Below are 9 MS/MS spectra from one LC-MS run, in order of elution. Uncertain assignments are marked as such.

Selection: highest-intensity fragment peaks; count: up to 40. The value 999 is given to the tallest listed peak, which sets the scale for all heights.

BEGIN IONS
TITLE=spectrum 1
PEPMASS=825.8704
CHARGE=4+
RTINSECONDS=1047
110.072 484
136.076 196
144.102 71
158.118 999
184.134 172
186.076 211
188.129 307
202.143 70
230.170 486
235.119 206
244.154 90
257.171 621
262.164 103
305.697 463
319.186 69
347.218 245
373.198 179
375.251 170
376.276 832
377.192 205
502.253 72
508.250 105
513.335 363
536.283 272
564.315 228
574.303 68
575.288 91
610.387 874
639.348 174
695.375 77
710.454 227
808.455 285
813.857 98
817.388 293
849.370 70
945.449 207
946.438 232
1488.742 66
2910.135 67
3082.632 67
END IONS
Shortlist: {"[TMT6plex]-TENAGDQ[Deamidated]HGGGGGGGSGAAGGGGGENYDDPHK[TMT6plex] via the M+1 peak": "likely, 75%", "[TMT6plex]-TENAGDQ[Deamidated]HGGGGGGGSGAAGGGGGEN[Deamidated]YDDPHK[TMT6plex]": "unlikely, 5%", "[TMT6plex]-TENAGDQHGGGGGGGSGAAGGGGGEN[Deamidated]YDDPHK[TMT6plex] via the M+1 peak": "unlikely, 5%"}
Species: Mus musculus | Measured neutral mass: 3299.452 Da (M+1 peak)
Fragment annotation for the leading candidate: immonium H = 110.072, immonium Y = 136.076, intact tag = 230.170, internal PH = 235.119, y(2)++ = 257.171, y(3)++ = 305.697, y(1) = 376.276, y(6)++ = 502.253, y(2) = 513.335, b(3) = 574.303, y(3) = 610.387, b(17)++ = 813.857, b(6) = 817.388, b(18)++ = 849.370, b(7) = 946.438

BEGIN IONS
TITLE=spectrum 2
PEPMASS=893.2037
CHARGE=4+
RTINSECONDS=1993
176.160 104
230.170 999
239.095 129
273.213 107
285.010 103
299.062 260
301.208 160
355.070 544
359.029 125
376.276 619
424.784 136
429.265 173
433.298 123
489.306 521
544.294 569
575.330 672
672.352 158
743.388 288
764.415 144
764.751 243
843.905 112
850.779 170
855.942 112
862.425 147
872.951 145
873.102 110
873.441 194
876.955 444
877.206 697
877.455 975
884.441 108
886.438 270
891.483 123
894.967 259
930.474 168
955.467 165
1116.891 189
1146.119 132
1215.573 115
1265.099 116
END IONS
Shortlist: {"[TMT6plex]-AQDGAAM[Oxidation]EMQPLK[TMT6plex]SEEGGDGDEK[TMT6plex]DK[TMT6plex] via the M+1 peak": "possible, 60%", "[TMT6plex]-AQDGAAMEM[Oxidation]QPLK[TMT6plex]SEEGGDGDEK[TMT6plex]DK[TMT6plex] via the M+1 peak": "unlikely, 35%"}
Species: Mus musculus | Measured neutral mass: 3568.786 Da (M+1 peak)
Fragment annotation for the leading candidate: intact tag = 230.170, a(1) = 273.213, b(1) = 301.208, y(1) = 376.276, y(3)++ = 424.784, b(2) = 429.265, y(4)++ = 489.306, b(3) = 544.294, y(6)++ = 575.330, b(5) = 672.352, b(6) = 743.388, y(15)+++ = 764.415, y(15)+++ iso1 = 764.751, y(17)+++ = 850.779, y(12)++ = 862.425, p-CH4SO++++ = 876.955, p-CH4SO++++ iso1 = 877.206, p-CH4SO++++ iso2 = 877.455, b(8)-CH4SO = 955.467, y(15)++ = 1146.119

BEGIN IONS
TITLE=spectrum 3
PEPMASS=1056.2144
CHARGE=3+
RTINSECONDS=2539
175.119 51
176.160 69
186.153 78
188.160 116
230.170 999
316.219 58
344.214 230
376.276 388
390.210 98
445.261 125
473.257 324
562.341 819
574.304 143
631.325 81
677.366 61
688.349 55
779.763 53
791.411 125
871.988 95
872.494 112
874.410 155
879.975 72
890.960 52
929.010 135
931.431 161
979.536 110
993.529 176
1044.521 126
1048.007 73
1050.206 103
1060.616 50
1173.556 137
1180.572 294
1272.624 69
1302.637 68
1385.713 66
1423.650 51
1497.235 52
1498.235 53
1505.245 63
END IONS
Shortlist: {"[TMT6plex]-NETGGGEGIEVLK[TMT6plex]NEPYENDGEK[TMT6plex] via the M+1 peak": "confident, 99%"}
Modified residues: a TMT 6/10/11-plex tag on the N-terminus, a TMT 6/10/11-plex tag on K13 and a TMT 6/10/11-plex tag on K23 | Formula: C127[13C]12H220N31[15N]3O49 | Monoisotopic mass: 3164.6082 Da | Bonds covered: 18 of 22 | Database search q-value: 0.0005 | Species: Mus musculus | Measured neutral mass: 3165.621 Da (M+1 peak)
Fragment annotation: intact tag = 230.170, a(1) = 316.219, b(1) = 344.214, y(1) = 376.276, a(2) = 445.261, b(2) = 473.257, y(3) = 562.341, b(3) = 574.304, b(4) = 631.325, y(4) = 677.366, b(5) = 688.349, y(5) = 791.411, b(13)++ = 871.988, b(13)++ iso1 = 872.494, b(7) = 874.410, y(11)++ = 890.960, b(14)++ = 929.010, b(8) = 931.431, b(15)++ = 993.529, b(9) = 1044.521, p-NH3+++ = 1050.206, b(10) = 1173.556, y(8) = 1180.572, b(11) = 1272.624, b(20)++ = 1302.637, b(12) = 1385.713, y(10) = 1423.650

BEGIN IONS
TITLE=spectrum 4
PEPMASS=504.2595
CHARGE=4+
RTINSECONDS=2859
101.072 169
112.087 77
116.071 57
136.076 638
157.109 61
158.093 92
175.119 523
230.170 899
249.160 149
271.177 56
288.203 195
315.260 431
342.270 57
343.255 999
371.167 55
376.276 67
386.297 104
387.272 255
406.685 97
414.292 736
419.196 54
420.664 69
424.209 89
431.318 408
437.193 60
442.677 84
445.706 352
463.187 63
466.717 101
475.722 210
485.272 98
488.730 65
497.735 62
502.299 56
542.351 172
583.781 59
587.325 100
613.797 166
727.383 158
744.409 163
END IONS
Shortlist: {"[TMT6plex]-IAQSDYIPTQQDVLR with a calcium ion in place of two protons (+37.947 Da) (unlocalised)": "probable, 90%"}
Species: Mus musculus | Measured neutral mass: 2013.009 Da
Fragment annotation: immonium Q = 101.072, immonium R-NH3 = 112.087, immonium Y = 136.076, y(1)-H2O = 157.109, y(1)-NH3 = 158.093, y(1) = 175.119, intact tag = 230.170, y(2)-NH3 = 271.177, y(2) = 288.203, a(1) = 315.260, b(1) = 343.255, a(2) = 386.297, y(3) = 387.272, b(2) = 414.292, y(8)-H2O++ = 488.730, y(8)++ = 497.735, b(3) = 542.351, b(5)-NH3 = 727.383, b(5) = 744.409

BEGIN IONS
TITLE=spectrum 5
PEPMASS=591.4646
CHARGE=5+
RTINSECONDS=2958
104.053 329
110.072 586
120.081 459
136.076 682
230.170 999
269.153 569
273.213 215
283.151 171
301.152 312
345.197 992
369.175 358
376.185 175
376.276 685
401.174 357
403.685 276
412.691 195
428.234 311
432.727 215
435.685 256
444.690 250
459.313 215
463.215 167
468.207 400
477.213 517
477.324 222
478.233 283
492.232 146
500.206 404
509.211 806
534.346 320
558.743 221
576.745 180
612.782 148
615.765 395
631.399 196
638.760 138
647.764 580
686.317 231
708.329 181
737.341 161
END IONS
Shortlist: {"[TMT6plex]-DM[Oxidation]HGDSEYNIMFGPDIC[Carbamidomethyl]GPGTK[TMT6plex] with a calcium ion in place of two protons (+37.947 Da) (unlocalised)": "probable, 90%"}
Species: Mus musculus | Measured neutral mass: 2952.287 Da
Fragment annotation: immonium M = 104.053, immonium H = 110.072, immonium F = 120.081, immonium Y = 136.076, intact tag = 230.170, b(1) = 345.197, y(1) = 376.276, b(5)++ = 401.174, b(2)-CH4SO = 428.234, b(6)-H2O++ = 435.685, b(6)++ = 444.690, y(2)-H2O = 459.313, y(2) = 477.324, b(2) = 492.232, b(7)-H2O++ = 500.206, b(7)++ = 509.211, y(3) = 534.346, y(4) = 631.399, b(9)-H2O++ = 638.760, b(9)++ = 647.764, b(4) = 686.317, y(11)++ = 708.329, b(5)-CH4SO = 737.341

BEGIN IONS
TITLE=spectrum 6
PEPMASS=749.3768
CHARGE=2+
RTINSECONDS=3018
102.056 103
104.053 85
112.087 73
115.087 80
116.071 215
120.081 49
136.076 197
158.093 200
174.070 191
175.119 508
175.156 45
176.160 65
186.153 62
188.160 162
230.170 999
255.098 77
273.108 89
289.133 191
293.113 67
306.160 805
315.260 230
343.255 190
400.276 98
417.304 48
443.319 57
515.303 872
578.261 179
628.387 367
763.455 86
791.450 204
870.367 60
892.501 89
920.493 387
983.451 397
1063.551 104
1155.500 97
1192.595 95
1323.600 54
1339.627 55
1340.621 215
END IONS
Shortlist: {"[TMT6plex]-LGDLYEE[Methyl]EMR": "probable, 85%", "[TMT6plex]-LGDLYEEE[Methyl]MR": "unlikely, 5%"}
Modified residues: a TMT 6/10/11-plex tag on the N-terminus and methylation on E7 | Formula: C62[13C]4H105N14[15N]O22S | Monoisotopic mass: 1496.7384 Da | Precursor mass error: +0.4 ppm | Bonds covered: 9 of 9 | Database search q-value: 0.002 | Species: Mus musculus | Measured neutral mass: 1496.739 Da
Fragment annotation for the leading candidate: immonium E = 102.056, immonium M = 104.053, immonium R-NH3 = 112.087, immonium Y = 136.076, y(1)-NH3 = 158.093, y(1) = 175.119, intact tag = 230.170, internal EE[Methyl]-H2O = 255.098, internal EE[Methyl] = 273.108, y(2)-NH3 = 289.133, internal YE = 293.113, y(2) = 306.160, a(1) = 315.260, b(1) = 343.255, b(2) = 400.276, b(3) = 515.303, y(4) = 578.261, b(4) = 628.387, a(5) = 763.455, b(5) = 791.450, y(6) = 870.367, a(6) = 892.501, b(6) = 920.493, y(7) = 983.451, b(7) = 1063.551, y(9) = 1155.500, b(8) = 1192.595

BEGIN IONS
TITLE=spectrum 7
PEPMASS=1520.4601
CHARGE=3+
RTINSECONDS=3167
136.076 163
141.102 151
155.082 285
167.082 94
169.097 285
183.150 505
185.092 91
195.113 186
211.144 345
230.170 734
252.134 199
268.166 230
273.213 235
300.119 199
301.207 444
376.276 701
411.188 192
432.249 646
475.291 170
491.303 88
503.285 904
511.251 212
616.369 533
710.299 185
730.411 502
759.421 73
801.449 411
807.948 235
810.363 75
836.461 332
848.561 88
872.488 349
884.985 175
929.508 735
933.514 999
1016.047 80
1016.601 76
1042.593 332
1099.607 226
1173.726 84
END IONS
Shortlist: {"[TMT6plex]-AMAINAAGIGPPSEPSDPAVAGDPIYPPGPPSC[Carbamidomethyl]PEVK[TMT6plex]DK[TMT6plex] via the M+2 peak": "confident, 99%"}
Modified residues: a TMT 6/10/11-plex tag on the N-terminus, carbamidomethylation on C33, a TMT 6/10/11-plex tag on K37 and a TMT 6/10/11-plex tag on K39 | Formula: C194[13C]12H325N46[15N]3O62S2 | Monoisotopic mass: 4556.3540 Da | Bonds covered: 19 of 38 | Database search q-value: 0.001 | Species: Mus musculus | Measured neutral mass: 4558.358 Da (M+2 peak)
Fragment annotation: immonium Y = 136.076, internal PA-CO = 141.102, internal GP = 155.082, internal PS-H2O = 167.082, internal PA = 169.097, internal PI-CO = 183.150, internal PS = 185.092, internal PP = 195.113, internal PI = 211.144, intact tag = 230.170, internal GPP = 252.134, internal IGP = 268.166, a(1) = 273.213, internal PSD = 300.119, b(1) = 301.207, y(1) = 376.276, internal PPSE = 411.188, b(2) = 432.249, a(3) = 475.291, y(2) = 491.303, b(3) = 503.285, internal PAVAGD = 511.251, b(4) = 616.369, b(5) = 730.411, y(9)++ = 759.421, b(6) = 801.449, y(10)++ = 807.948, y(11)++ = 836.461, y(3) = 848.561, b(7) = 872.488, y(12)++ = 884.985, b(8) = 929.508, y(13)++ = 933.514, b(9) = 1042.593, b(10) = 1099.607, y(6) = 1173.726

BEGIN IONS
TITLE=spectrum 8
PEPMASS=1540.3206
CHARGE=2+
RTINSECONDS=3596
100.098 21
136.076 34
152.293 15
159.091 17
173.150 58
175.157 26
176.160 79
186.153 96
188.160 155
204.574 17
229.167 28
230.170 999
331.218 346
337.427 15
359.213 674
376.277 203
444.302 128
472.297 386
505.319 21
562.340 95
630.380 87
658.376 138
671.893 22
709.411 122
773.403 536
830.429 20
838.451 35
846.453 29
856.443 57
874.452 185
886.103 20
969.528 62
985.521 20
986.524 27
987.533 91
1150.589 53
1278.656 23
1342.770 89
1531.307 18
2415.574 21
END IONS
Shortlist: {"[TMT6plex]-ELWDTLYQLETDK[TMT6plex]FEFGEK[TMT6plex] via the M+1 peak": "confident, 99%"}
Modified residues: a TMT 6/10/11-plex tag on the N-terminus, a TMT 6/10/11-plex tag on K13 and a TMT 6/10/11-plex tag on K19 | Formula: C135[13C]12H219N26[15N]3O42 | Monoisotopic mass: 3077.6206 Da | Bonds covered: 15 of 18 | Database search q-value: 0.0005 | Species: Mus musculus | Measured neutral mass: 3078.627 Da (M+1 peak)
Fragment annotation: immonium Y = 136.076, immonium W = 159.091, intact tag = 230.170, a(1) = 331.218, b(1) = 359.213, y(1) = 376.277, a(2) = 444.302, b(2) = 472.297, y(2) = 505.319, y(3) = 562.340, a(3) = 630.380, b(3) = 658.376, y(4) = 709.411, b(4) = 773.403, y(5) = 838.451, a(5) = 846.453, b(5)-H2O = 856.443, b(5) = 874.452, b(6)-H2O = 969.528, y(6) = 985.521, y(6) iso1 = 986.524, b(6) = 987.533, b(7) = 1150.589, b(8) = 1278.656, y(7) = 1342.770, p-NH3++ = 1531.307

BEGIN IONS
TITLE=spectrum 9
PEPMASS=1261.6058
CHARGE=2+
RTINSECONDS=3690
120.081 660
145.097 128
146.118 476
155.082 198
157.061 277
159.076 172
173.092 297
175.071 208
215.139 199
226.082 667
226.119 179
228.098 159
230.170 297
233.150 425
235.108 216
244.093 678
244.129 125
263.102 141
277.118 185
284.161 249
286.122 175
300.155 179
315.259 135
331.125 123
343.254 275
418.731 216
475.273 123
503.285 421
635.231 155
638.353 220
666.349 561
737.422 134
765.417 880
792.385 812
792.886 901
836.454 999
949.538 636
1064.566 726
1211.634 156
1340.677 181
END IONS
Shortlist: {"[TMT6plex]-LC[Carbamidomethyl]YVALDFEQEMATAASSSSL": "probable, 90%"}
Modified residues: a TMT 6/10/11-plex tag on the N-terminus and carbamidomethylation on C2 | Formula: C106[13C]4H173N24[15N]O38S2 | Monoisotopic mass: 2521.1919 Da | Precursor mass error: +2.0 ppm | Bonds covered: 9 of 20 | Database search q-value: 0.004 | Measured neutral mass: 2521.197 Da
Fragment annotation: immonium F = 120.081, internal AT-CO = 145.097, internal AT-H2O = 155.082, internal SS-H2O = 157.061, internal AS = 159.076, internal AT = 173.092, internal SS = 175.071, internal ATA-H2O = 226.119, intact tag = 230.170, internal DF-CO = 235.108, internal ATA = 244.129, internal DF = 263.102, internal FE = 277.118, internal ALD = 300.155, a(1) = 315.259, b(1) = 343.254, b(2) = 503.285, a(3) = 638.353, b(3) = 666.349, a(4) = 737.422, b(4) = 765.417, b(5) = 836.454, b(6) = 949.538, b(7) = 1064.566, b(8) = 1211.634, b(9) = 1340.677

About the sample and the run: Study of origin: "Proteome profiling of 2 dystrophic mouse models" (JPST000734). Derived from Mus musculus. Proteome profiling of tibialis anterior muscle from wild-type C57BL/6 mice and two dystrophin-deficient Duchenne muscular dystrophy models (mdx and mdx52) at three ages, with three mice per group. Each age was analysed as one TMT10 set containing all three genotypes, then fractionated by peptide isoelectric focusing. Sample conditions: strain: C57BL/6 background; material: tibialis anterior muscle; health: mixed: healthy and Duchenne muscular dystrophy models; multiplexed genotypes: wild type, mdx, mdx52 (3 mice each); fraction: IEF fraction 24. Digestion of the proteins employed trypsin. Fragmentation was carried out by HCD, with Q Exactive as the instrument.